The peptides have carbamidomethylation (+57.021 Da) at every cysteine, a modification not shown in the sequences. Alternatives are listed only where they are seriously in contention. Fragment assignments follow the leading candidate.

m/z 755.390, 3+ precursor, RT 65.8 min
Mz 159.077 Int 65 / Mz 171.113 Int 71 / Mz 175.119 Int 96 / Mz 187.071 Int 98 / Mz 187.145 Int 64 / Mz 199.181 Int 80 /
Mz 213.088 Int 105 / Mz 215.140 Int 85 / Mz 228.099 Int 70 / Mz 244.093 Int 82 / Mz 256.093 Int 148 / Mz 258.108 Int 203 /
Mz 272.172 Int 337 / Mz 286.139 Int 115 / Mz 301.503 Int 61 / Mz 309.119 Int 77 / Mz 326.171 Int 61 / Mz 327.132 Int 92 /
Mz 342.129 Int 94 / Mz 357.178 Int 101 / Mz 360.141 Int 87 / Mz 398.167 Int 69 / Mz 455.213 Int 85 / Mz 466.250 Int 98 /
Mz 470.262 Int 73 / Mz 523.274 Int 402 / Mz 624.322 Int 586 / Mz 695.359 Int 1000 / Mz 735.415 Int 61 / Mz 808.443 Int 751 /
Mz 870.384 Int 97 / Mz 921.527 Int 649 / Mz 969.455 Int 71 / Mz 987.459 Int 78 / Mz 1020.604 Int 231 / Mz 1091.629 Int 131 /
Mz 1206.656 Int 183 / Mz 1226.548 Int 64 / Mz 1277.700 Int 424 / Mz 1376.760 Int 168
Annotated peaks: 175.119 [y_1]; 272.172 [y_2]; 466.250 [y_4]; 523.274 [y_5]; 624.322 [y_6]; 695.359 [y_7]; 808.443 [y_8]; 921.527 [y_9]; 1020.604 [y_10]; 1091.629 [y_11]; 1206.656 [y_12]; 1277.700 [y_13]; 1376.760 [y_14]; 258.108 [b_3]; 987.459 [b_10]; 398.167 [b_5-18]; 870.384 [b_9-18]; 969.455 [b_10-18]; 1226.548 [b_13-18]; 159.077 [internal-GT]; 171.113 [internal-VA]; 187.071 [internal-AD]; 187.145 [internal-TL-28]; 215.140 [internal-TL]; 244.093 [internal-ADG]; 286.139 [internal-VAD]; 342.129 [internal-TEE-18]; 357.178 [internal-VADA]; 360.141 [internal-TEE]
Suggested sequence: AADGTEETLVADAVLIATGGHPR
Confidence: 70%
Lower-ranked matches: AADGTEETIVADAVLIATGGHPR, probability 25%

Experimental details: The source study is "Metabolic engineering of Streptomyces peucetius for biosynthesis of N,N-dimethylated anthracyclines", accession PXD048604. Organism(s): Streptomyces peucetius subsp. caesius. Enzymatic digestion was performed using trypsin. Precursors were fragmented using HCD; instrument: Q Exactive HF.